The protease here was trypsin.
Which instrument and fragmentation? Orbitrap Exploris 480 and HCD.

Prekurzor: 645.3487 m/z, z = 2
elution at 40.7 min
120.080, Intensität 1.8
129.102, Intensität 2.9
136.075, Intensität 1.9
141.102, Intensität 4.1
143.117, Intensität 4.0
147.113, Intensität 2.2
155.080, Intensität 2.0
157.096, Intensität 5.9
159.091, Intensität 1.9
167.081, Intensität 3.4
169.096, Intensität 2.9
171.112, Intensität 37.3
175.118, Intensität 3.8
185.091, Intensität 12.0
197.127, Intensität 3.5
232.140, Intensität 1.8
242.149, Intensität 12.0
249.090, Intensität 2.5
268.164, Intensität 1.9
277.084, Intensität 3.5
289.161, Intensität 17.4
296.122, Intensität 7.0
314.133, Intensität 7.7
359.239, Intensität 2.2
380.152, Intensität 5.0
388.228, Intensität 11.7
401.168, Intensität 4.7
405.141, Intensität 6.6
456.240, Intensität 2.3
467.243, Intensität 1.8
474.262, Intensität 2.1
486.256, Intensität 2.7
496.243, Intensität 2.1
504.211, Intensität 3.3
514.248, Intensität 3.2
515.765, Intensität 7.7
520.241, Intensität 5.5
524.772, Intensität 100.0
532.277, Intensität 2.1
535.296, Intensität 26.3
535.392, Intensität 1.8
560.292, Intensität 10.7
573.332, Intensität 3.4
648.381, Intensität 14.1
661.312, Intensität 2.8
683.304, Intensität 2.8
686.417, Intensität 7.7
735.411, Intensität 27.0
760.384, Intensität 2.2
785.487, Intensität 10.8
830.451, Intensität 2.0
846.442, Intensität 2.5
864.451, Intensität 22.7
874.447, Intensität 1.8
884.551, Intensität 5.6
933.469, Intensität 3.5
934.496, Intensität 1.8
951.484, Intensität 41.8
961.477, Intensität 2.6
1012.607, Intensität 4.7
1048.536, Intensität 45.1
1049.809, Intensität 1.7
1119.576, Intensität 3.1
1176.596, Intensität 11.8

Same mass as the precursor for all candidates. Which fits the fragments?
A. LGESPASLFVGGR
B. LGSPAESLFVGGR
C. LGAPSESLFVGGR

Candidate C. Matched b and y ions per candidate: 11 for A, 12 for B and 16 for C.

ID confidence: 99%
Explained peaks: 120.080 (immonium F); 129.102 (internal VG-CO); 141.102 (internal AP-CO); 143.117 (a2); 157.096 (internal VG); 167.081 (internal PS-H2O); 169.096 (internal AP); 171.112 (b2); 175.118 (y1); 185.091 (internal PS); 232.140 (y2); 242.149 (b3); 289.161 (y3); 296.122 (internal PSE-H2O); 314.133 (internal PSE); 388.228 (y4); 401.168 (internal PSES); 467.243 (y9-H2O++); 514.248 (internal PSESL); 515.765 (y10-H2O++); 524.772 (y10++); 535.296 (y5); 560.292 (y11++); 648.381 (y6); 661.312 (internal PSESLF); 735.411 (y7); 846.442 (y8-H2O); 864.451 (y8); 933.469 (y9-H2O); 951.484 (y9); 1048.536 (y10); 1119.576 (y11); 1176.596 (y12)